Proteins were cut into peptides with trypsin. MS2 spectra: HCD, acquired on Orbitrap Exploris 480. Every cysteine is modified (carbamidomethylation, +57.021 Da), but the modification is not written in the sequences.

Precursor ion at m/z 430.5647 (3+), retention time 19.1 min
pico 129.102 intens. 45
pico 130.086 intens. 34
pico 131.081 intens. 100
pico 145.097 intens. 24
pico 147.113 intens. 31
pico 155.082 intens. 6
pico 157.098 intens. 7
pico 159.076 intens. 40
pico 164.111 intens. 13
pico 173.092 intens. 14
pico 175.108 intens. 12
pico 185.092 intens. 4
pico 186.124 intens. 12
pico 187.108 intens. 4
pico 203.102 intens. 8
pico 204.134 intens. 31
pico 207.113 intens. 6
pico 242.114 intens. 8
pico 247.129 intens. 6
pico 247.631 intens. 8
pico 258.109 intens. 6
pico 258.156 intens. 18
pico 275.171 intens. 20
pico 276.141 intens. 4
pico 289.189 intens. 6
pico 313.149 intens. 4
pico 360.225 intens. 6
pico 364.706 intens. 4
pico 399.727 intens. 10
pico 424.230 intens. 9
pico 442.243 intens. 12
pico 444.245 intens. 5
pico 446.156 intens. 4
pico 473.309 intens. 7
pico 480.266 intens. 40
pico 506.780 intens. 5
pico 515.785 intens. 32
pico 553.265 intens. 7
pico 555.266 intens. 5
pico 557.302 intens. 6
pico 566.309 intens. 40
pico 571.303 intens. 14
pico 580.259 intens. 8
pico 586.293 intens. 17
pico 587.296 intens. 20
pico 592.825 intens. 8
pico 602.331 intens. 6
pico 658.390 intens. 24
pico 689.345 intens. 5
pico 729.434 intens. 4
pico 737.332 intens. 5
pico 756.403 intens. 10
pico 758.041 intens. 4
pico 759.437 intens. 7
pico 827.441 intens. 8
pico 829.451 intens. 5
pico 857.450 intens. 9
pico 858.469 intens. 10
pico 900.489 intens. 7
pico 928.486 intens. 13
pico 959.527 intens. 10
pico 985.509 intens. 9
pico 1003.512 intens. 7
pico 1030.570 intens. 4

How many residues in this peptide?
Length: 13 residues.

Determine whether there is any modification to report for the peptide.
None.

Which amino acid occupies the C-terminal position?
Lysine, K.

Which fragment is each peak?
y1+ (147.113); y2+ (204.134); y3+ (275.171); y7+ (729.434); y9+ (959.527); y9++ (480.266); y10+ (1030.570); y10++ (515.785); y11++ (566.309); b2+ (159.076); y1-H2O+ (129.102); y1-NH3+ (130.086); y2-H2O+ (186.124); y2-NH3+ (187.108); y10-H2O++ (506.780); y11-H2O++ (557.302); y12-H2O++ (592.825); b3-H2O+ (242.114); b4-H2O+ (313.149); a2+ (131.081); int AT-CO (145.097); int AT-H2O (155.082); int AT (173.092)

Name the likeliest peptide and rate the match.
{"SATATERQGLAGK": "very strong"}

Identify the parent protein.
mitogen-activated protein kinase kinase (LOC113503523, A0A7E5WKY4), residues 35 to 47.

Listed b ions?
b2.

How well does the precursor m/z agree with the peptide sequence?
That is an error of -1.0 ppm, since the calculated m/z is 430.5651.

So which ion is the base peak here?
m/z 131.081 = a2+; the first 2 residues (SA), charge 1+, minus CO.